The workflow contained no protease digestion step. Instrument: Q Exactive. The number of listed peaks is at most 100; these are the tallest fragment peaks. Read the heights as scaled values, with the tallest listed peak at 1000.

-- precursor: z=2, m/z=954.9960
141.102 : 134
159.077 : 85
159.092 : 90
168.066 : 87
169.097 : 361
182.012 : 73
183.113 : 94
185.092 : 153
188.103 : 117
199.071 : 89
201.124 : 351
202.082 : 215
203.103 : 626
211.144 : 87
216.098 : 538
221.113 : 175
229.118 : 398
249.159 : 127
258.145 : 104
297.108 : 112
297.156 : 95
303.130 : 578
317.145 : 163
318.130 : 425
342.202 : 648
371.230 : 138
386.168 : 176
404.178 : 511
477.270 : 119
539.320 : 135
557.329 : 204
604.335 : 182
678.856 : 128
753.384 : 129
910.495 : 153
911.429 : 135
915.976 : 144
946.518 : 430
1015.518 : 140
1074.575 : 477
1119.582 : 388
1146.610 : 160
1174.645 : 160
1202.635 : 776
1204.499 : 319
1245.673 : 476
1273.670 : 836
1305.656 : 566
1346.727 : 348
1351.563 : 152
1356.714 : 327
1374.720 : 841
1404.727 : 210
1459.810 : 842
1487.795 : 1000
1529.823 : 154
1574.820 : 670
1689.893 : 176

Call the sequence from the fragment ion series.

The precursor ion (m/z 954.9960, charge 2+) has a neutral mass of 1907.977 Da.

y ladder from the C-terminus, baseline water + proton = 19.018:
y2 221.113: +202.095 = a gap (could be A + M, or T + T, in either order)
y(n) 1119.582: +898.469 = a gap, left open
y(n) 1305.656: +186.074 = W
y(n) 1404.727: +99.071 = V
Beyond the last y ion, up to the whole peptide (MH+): 504.26 = a gap, left open

Beginning at a proton (1.007), read the b ions from the N-terminus:
b2 229.118: +228.111 = a gap (could be D + L/I, or E + V, or M + P, in either order)
b3 342.202: +113.084 = L/I
b5 604.335: +262.133 = a gap (could be V + Y, in either order)
b7 946.518: +342.183 = a gap (could be R + W, in either order)
b(n) 1074.575: +128.057 = a gap (could be Q, or A + G, in either order)
b(n) 1202.635: +128.060 = Q
b(n) 1273.670: +71.035 = A
b(n) 1374.720: +101.050 = T
b(n) 1487.795: +113.075 = L/I

Given the precursor mass, the b ion at 342.202 and the y ion at 1404.727 break bonds that are 163.06 apart: Y
Given the precursor mass, the b ion at 946.518 and the y ion at 1119.582 break bonds that are 156.11 apart: R
Given the precursor mass, the b ion at 1487.795 and the y ion at 221.113 break bonds that are 201.08 apart: a gap (could be N + S, in either order)

Partial sequence: [gap 228.111]LYVWR[gap 128.057]QATL[gap 201.08][gap 202.095]. L stands for leucine or isoleucine, which have the same mass.

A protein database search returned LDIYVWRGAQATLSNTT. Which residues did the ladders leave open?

228.111 = LD (calculated 228.111)
128.057 = GA (calculated 128.059)
201.08 = SN (calculated 201.075)
202.095 = TT (calculated 202.095)
The whole peptide comes to 1907.974 Da, against 1907.977 measured.

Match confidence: confident
Peak identities: 159.09 imm(W) | 188.10 NT-28 internal | 201.12 a(2) | 202.08 SN internal | 203.10 y(2)-18 | 216.10 NT internal | 221.11 y(2) | 229.12 b(2) | 303.13 SNT internal | 317.15 y(3)-18 | 318.13 y(3)-17 | 342.20 b(3) | 404.18 y(4)-18 | 604.34 b(5) | 678.86 b(12)-18(2+) | 946.52 b(7) | 1074.58 b(9) | 1119.58 y(11) | 1174.65 a(10) | 1202.64 b(10) | 1245.67 a(11) | 1273.67 b(11) | 1305.66 y(12) | 1346.73 a(12) | 1356.71 b(12)-18 | 1374.72 b(12) | 1404.73 y(13) | 1459.81 a(13) | 1487.80 b(13)